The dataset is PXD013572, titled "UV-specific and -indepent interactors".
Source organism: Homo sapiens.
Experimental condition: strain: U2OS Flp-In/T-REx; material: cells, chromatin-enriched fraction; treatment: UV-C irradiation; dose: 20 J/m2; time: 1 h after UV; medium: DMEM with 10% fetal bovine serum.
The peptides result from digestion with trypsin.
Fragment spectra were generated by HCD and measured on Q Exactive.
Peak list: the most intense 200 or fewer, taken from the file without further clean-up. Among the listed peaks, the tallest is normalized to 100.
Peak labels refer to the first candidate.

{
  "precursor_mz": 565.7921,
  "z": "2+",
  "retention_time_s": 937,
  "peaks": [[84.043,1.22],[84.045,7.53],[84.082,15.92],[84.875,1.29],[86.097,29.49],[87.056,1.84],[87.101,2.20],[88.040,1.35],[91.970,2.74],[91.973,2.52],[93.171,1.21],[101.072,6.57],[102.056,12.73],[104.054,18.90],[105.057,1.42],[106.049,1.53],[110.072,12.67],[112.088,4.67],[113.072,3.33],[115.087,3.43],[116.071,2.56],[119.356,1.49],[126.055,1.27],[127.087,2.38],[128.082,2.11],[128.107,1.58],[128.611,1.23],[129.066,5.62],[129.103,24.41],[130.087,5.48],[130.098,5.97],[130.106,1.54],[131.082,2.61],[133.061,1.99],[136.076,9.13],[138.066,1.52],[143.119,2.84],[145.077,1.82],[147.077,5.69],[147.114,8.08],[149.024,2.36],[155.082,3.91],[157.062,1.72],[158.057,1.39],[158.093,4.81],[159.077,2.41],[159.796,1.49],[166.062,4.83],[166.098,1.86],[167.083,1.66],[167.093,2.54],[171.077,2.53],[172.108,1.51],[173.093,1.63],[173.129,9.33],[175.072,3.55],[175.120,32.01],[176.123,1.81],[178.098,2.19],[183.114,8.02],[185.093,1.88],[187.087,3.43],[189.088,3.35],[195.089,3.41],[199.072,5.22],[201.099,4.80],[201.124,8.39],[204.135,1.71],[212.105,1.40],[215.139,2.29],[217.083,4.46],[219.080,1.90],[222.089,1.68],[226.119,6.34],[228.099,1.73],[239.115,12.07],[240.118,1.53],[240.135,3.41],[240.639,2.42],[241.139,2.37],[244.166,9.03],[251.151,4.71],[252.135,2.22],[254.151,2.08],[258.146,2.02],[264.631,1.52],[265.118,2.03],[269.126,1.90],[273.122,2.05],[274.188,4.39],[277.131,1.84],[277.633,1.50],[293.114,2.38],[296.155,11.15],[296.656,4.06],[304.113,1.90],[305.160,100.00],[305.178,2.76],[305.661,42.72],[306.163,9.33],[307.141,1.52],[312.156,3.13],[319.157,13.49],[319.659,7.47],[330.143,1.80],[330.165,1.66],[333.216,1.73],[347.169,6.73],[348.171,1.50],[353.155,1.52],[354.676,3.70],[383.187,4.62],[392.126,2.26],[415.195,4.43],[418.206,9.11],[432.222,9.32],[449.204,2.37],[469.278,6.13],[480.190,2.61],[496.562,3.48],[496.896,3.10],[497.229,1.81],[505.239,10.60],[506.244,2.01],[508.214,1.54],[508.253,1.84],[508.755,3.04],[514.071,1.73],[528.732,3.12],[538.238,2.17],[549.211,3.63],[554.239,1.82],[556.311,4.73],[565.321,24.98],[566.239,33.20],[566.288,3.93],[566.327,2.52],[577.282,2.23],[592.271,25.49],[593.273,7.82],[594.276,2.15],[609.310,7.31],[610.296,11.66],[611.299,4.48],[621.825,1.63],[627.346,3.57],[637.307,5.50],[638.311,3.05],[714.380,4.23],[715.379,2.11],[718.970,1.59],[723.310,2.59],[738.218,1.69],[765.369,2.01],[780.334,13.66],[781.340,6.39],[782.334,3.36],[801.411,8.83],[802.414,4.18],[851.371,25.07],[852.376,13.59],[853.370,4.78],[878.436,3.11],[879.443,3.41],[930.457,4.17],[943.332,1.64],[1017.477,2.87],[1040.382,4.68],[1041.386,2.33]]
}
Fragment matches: 147.11 -> y1, 244.17 -> y2, 469.28 -> y4, 556.31 -> y5, 627.35 -> y6, 714.38 -> y7, 801.41 -> y8, 930.46 -> y9, 201.12 -> b2, 330.17 -> b3, 129.10 -> y1-H2O, 130.09 -> y1-NH3, 183.11 -> b2-H2O, 312.16 -> b3-H2O, 173.13 -> a2, 84.05 -> E-H2O immonium, 84.08 -> K-NH3 immonium, 86.10 -> L/I immonium, 101.07 -> Q immonium, 102.06 -> E immonium, 87.10 -> L/I immonium isotope, 130.11 -> y1-H2O isotope, 715.38 -> y7 isotope, 802.41 -> y8 isotope
Putative peptide: LSESSASPQPK (near certain)
Formula: C47H79N13O19
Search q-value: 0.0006
Protein: MSL complex subunit 3 (MSL3, Q8N5Y2)
Taxon: Homo sapiens